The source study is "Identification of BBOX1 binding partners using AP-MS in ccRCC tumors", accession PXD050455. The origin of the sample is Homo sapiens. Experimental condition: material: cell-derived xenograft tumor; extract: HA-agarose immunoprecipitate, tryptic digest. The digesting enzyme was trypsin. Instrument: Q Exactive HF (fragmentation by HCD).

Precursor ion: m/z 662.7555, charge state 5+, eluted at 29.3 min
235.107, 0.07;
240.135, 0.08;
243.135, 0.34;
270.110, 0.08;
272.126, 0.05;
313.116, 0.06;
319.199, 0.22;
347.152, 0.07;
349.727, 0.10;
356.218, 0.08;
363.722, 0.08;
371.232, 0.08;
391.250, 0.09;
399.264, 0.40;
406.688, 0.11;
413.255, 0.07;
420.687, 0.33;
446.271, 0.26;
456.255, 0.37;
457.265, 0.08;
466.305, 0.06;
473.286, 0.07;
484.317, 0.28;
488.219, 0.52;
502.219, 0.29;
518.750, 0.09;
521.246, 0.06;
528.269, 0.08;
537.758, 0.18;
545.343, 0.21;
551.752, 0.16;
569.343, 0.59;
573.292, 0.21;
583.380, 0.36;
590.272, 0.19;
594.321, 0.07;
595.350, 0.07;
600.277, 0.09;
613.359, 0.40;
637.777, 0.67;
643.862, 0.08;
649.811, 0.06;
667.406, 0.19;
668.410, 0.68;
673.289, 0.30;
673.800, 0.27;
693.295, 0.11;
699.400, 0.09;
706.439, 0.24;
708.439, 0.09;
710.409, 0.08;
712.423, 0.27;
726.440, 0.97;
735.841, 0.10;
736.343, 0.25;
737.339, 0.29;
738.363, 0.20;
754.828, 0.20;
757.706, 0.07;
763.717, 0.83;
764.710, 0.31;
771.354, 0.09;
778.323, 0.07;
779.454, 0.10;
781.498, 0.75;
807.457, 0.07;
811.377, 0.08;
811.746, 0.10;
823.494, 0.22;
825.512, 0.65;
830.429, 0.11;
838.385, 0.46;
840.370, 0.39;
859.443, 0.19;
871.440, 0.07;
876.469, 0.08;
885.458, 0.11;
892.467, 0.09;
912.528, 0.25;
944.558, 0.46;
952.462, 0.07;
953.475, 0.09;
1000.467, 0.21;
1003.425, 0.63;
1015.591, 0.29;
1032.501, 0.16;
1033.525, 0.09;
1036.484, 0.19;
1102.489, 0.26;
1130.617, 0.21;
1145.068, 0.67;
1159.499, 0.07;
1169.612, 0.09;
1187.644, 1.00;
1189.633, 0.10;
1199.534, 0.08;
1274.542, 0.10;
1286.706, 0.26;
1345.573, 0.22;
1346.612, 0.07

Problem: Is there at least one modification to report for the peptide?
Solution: No, none to report.

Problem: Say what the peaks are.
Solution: 319.199 -> y3 +TAK; 456.255 -> y4 +H; 569.343 -> y5 +L; 668.410 -> y6 +V; 781.498 -> y7 +L; 391.250 -> y7²⁺; 944.558 -> y8 +Y; 1015.591 -> y9 +A; 1130.617 -> y10 +D; 1187.644 -> y11 +G; 594.321 -> y11²⁺; 1286.706 -> y12 +V; 643.862 -> y12²⁺; 953.475 -> y17²⁺; 1032.501 -> y19²⁺ +SA; 1145.068 -> y21²⁺ +PQ; 763.717 -> y21³⁺; 243.135 -> b2 +IE; 371.232 -> b3 +K; 484.317 -> b4 +L; 613.359 -> b5 +E; 726.440 -> b6 +L; 363.722 -> b6²⁺; 825.512 -> b7 +V; 413.255 -> b7²⁺; 1169.612 -> y11-H2O; 466.305 -> b4-H2O; 595.350 -> b5-H2O; 708.439 -> b6-H2O; 235.107 -> AY internal; 272.126 -> VGD internal; 356.218 -> LEL internal; 521.246 -> PQSAH internal

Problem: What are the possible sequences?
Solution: IEKLELVPVPQSAHGDFYVGDAYLVLHTAK
Estimated probability: 99%

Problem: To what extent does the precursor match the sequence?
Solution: -1.0 ppm, based on a calculated m/z of 662.7562.